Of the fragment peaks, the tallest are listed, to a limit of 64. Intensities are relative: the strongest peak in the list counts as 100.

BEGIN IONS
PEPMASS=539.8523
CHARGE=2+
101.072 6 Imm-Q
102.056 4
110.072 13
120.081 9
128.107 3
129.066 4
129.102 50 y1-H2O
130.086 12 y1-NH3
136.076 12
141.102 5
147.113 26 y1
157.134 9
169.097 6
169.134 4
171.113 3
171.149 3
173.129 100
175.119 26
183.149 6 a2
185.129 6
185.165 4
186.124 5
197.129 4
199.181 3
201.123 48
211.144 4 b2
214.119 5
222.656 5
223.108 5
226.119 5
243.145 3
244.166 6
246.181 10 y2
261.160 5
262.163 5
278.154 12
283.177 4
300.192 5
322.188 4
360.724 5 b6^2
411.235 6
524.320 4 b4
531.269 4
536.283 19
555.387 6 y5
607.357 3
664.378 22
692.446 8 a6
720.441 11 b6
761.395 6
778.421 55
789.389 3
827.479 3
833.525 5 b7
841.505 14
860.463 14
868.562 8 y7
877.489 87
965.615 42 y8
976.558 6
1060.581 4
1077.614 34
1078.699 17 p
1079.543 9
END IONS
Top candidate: LPK[Carbamidomethyl]QPVIVK
Probability correct: 0.75
Neutral mass: 1077.690 Da

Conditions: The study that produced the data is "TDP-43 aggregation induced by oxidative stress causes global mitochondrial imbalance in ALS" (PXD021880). The sample was taken from Mus musculus. Protein cleavage by trypsin. The instrument was Q Exactive HF. Peaks come from MaxQuant's processed lists, in which most multiply charged fragments are given as 1+.